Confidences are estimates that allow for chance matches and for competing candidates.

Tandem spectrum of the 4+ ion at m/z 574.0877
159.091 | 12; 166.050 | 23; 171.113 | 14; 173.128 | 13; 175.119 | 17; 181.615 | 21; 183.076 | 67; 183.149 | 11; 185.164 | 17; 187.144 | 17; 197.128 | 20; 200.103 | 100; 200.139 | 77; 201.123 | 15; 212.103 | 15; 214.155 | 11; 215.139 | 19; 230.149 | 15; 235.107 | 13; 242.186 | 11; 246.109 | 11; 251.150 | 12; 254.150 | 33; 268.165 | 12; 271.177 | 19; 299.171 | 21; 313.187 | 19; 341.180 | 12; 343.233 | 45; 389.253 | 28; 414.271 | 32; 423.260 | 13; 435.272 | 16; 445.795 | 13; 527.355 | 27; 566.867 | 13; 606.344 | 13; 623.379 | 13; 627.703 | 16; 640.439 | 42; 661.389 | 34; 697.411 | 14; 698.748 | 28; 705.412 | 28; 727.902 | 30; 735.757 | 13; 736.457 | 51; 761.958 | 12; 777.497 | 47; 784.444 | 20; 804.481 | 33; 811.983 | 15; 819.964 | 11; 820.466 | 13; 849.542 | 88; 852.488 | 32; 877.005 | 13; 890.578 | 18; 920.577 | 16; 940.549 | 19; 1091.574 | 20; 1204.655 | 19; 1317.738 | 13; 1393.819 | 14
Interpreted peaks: 343.233 -> y3 +PVK, 414.271 -> y4 +A, 527.355 -> y5 +I, 640.439 -> y6 +L, 777.497 -> y7 +H, 389.253 -> y7^2, 890.578 -> y8 +I, 445.795 -> y8^2, 1393.819 -> y13, 697.411 -> y13^2, 811.983 -> y15^2 +TK, 698.748 -> y20^3, 200.103 -> b2 +AQ, 313.187 -> b3 +L, 183.076 -> b2-17, 246.109 -> internal TGS, 268.165 -> internal APV, 435.272 -> internal ALIH
Possible peptides: {"AQLTGSITKFDGALIHLIAPVK": "fairly high"}
Molecular formula: C106H177N27O29; Intensity explained: 36%; Bonds covered: 10 of 21; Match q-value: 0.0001; Residues whose order the peaks leave open: A1-Q2, T4-I7, T8-K9, F10-L14, P20-K22

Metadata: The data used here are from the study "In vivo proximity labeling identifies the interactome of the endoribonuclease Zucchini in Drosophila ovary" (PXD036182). Taxonomy: Drosophila melanogaster. Experimental condition: material: ovary; genotype: transgenic Zucchini-TurboID; treatment: bait: Zucchini-TurboID; extract: streptavidin-enriched biotinylated peptides. Digestion of the proteins employed trypsin. Recorded with HCD fragmentation (instrument: Orbitrap Eclipse).